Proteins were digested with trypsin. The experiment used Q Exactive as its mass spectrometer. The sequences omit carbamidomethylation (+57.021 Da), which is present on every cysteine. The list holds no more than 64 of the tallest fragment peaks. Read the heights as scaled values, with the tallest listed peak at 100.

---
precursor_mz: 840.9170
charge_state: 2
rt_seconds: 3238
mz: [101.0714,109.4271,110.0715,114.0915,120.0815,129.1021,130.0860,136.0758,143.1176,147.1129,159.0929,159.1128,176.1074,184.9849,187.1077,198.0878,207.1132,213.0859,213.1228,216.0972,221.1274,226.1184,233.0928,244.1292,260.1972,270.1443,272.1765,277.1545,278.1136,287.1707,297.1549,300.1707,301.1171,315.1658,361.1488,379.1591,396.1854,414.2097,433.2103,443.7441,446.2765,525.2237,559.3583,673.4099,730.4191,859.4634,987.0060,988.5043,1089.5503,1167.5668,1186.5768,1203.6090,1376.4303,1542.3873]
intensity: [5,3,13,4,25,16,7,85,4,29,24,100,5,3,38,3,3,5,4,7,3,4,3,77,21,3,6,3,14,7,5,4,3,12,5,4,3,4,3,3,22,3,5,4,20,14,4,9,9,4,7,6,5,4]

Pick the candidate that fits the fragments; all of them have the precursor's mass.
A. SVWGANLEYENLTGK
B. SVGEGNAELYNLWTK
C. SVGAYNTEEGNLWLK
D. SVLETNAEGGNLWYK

Chosen: C (SVGAYNTEEGNLWLK). Matched b and y ions by option: 2 for A, 3 for B, 13 for C and 2 for D.

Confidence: 99%
What each peak is:
y1 147.1129
y2 260.1972
y3 446.2765
y4 559.3583
y5 673.4099
y6 730.4191
y7 859.4634
y8 988.5043
y9 1089.5503
y10 1203.6090
b2 187.1077
b3 244.1292
b4 315.1658
y1-18 129.1021
y1-17 130.0860
y10-17 1186.5768
b3-18 226.1184
b4-18 297.1549
a2 159.1128
a4 287.1707
internal NT-18 198.0878
internal NT 216.0972
internal LW-28 272.1765
internal YN 278.1136
internal LW 300.1707
internal EGN 301.1171
internal YNT-18 361.1488
internal YNT 379.1591
imm Y 136.0758
imm W 159.0929